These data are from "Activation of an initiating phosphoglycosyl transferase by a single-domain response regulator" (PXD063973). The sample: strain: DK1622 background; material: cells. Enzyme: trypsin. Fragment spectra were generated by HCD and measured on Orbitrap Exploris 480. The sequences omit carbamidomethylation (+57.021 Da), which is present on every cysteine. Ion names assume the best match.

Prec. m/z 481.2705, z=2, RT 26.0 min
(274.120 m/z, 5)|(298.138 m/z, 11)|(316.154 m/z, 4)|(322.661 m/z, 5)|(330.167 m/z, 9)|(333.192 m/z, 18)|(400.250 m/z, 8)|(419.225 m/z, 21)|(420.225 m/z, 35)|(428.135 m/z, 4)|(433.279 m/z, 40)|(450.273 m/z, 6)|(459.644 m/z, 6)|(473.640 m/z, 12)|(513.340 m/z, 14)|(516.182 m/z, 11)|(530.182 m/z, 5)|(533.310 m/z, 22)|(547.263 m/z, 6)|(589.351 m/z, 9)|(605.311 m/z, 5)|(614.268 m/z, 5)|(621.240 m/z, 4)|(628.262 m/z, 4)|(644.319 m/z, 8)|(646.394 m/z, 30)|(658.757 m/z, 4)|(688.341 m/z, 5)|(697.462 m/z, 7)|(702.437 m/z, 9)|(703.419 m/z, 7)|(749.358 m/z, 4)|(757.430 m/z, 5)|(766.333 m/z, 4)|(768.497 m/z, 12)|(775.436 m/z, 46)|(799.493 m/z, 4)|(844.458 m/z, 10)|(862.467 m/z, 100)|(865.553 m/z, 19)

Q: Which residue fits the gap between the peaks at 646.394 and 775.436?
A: A gap of 129.042 fits glutamate (E), residue mass 129.043.

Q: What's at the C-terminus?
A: K = lysine.

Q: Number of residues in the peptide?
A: Length: 8 residues.

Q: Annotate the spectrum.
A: {"y2 +WK": 333.192, "y3 +S": 420.225, "y4 +L": 533.310, "y5 +L": 646.394, "y6 +E": 775.436, "y7 +S": 862.467, "b3 +VSE": 316.154, "y6-H2O": 757.430, "y7-H2O": 844.458, "b3-H2O": 298.138, "int SW": 274.120, "int SEL": 330.167}

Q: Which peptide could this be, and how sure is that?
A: VSELLSWK, almost certain, 99%

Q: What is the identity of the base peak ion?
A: m/z 862.467 is identified as y7, representing the last 7 residues (SELLSWK), charge 1+.

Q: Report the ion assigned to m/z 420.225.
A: The ion y3 accounts for m/z 420.225: the last 3 residues (SWK), charge 1+.

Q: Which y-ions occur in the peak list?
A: y2, y3, y4, y5, y6 and y7.

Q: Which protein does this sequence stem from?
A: prolyl oligopeptidase (MXAN_3129, Q1D7P1), residues 98 to 105.